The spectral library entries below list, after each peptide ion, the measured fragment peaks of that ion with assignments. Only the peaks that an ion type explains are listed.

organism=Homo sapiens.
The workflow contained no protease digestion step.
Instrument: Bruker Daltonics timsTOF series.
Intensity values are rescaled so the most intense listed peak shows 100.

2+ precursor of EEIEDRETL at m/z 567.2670
231.095=3 a2
259.089=6 b2
354.161=5 b3-H2O
438.206=3 y7^2
501.218=3 b4
518.280=10 y4
615.309=5 y5-H2O
633.314=36 y5
744.349=25 y6-H2O
754.329=7 b6-H2O
762.357=100 y6
772.333=6 b6
873.393=3 a7
875.439=80 y7
883.383=18 b7-H2O
901.413=5 b7
984.425=19 b8-H2O
1004.460=20 y8
Est. probability: 99%

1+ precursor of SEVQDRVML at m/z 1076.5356
316.143=14 b3
444.206=15 b4
518.306=62 y4
615.329=15 y5-H2O
698.294=20 b6-NH3
715.341=49 b6
743.390=11 y6-H2O
797.378=18 b7-NH3
860.451=100 y7
917.443=25 a8
927.434=12 b8-H2O
945.448=13 b8
Est. probability: 99%

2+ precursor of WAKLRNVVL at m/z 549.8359
258.121=3 b2
456.797=3 y8^2
482.277=4 b4-NH3
499.291=3 b4
600.381=21 y5
713.461=48 y6
741.442=5 a6
752.410=5 b6-NH3
769.433=15 b6
824.519=5 y7-NH3
840.520=52 a7
841.557=80 y7
851.486=56 b7-NH3
868.509=82 b7
912.596=100 y8
939.579=55 a8
950.550=12 b8-NH3
967.589=68 b8
1098.670=61 p
Est. probability: 99%

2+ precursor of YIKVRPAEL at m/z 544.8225
405.245=1 b3
429.224=2 y4
463.291=6 y8^2
497.352=1 internal IKVR
504.310=2 b4
568.310=4 y5-NH3
585.333=10 y5
660.416=3 b5
684.400=42 y6
794.484=3 y7-H2O
795.468=8 y7-NH3
812.494=100 y7
828.507=3 b7
908.548=2 y8-NH3
925.574=14 y8
929.541=4 a8
957.539=16 b8
1088.624=70 p
Est. probability: 99%

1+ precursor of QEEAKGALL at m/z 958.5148
370.236=2 internal KGAL
387.143=17 b3
440.175=11 b4-H2O
441.160=6 b4-NH3
458.179=15 b4
501.332=23 y5
568.268=15 b5-H2O
572.371=7 y6
586.278=17 b5
625.283=2 b6-H2O
626.284=5 b6-NH3
643.296=15 b6
696.314=7 b7-H2O
701.411=14 y7
714.335=63 b7
809.406=14 b8-H2O
810.395=28 b8-NH3
827.423=41 b8
830.448=2 y8
940.500=37 p-H2O
941.495=100 p-NH3
Est. probability: 99%